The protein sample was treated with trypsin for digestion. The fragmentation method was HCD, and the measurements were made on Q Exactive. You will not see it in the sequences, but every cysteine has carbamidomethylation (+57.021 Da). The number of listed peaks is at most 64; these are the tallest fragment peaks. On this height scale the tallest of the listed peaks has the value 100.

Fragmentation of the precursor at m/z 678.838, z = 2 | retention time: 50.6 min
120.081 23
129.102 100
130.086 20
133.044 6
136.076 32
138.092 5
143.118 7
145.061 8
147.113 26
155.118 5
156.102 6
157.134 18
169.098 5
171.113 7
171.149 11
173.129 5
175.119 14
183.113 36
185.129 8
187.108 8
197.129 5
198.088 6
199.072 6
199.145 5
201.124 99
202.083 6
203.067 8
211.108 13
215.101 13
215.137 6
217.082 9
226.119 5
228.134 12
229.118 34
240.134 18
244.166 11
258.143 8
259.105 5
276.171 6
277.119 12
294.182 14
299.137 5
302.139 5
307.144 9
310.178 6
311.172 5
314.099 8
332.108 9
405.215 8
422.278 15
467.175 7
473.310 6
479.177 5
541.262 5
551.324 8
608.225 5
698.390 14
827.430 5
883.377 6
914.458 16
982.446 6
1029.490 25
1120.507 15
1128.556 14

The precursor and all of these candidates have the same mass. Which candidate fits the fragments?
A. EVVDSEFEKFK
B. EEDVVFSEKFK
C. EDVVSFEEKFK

The answer is A. Compare the matched b and y ions: 10 for A, 4 for B and 6 for C.

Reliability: 99%
Peak labels: 120.08 is immonium F, 129.10 is y(1)-H2O, 130.09 is y(1)-NH3, 147.11 is y(1), 201.12 is a(2), 211.11 is b(2)-H2O, 229.12 is b(2), 276.17 is y(2)-H2O, 294.18 is y(2), 310.18 is b(3)-H2O, 314.10 is internal DSE-H2O, 332.11 is internal DSE, 405.22 is y(6)-H2O++, 422.28 is y(3), 479.18 is internal DSEF, 551.32 is y(4), 698.39 is y(5), 827.43 is y(6), 914.46 is y(7), 1029.49 is y(8), 1128.56 is y(9)